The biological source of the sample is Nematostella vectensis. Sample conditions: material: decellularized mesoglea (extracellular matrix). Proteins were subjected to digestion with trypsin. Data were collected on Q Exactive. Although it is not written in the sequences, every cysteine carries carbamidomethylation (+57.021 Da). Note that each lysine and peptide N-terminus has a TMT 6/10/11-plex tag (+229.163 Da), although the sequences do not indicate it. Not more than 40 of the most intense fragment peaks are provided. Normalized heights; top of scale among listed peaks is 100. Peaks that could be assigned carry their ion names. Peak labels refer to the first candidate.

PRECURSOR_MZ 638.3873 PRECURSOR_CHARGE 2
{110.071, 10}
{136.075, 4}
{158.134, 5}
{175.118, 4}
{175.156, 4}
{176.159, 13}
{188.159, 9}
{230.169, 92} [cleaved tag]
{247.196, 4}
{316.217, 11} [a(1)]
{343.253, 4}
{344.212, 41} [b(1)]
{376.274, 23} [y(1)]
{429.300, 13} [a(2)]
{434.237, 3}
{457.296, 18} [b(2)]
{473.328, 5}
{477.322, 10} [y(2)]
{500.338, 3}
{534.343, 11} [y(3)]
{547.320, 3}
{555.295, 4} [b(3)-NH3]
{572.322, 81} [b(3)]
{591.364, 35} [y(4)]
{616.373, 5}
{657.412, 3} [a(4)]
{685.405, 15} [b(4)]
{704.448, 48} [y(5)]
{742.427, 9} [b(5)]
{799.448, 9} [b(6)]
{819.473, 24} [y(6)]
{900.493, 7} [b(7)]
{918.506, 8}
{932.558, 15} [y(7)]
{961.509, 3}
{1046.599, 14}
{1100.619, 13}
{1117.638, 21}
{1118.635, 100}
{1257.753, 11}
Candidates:
1) NLDLGGTK, very strong
PTMs: only the fixed ones; Elemental formula: C50[13C]8H100N12[15N]2O17; Theoretical neutral mass: 1274.7600 Da; Error: +0.0 ppm; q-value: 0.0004; Protein: Ig-like domain-containing protein (NEMVEDRAFT_v1g246645, A7SPS4); Taxon: Nematostella vectensis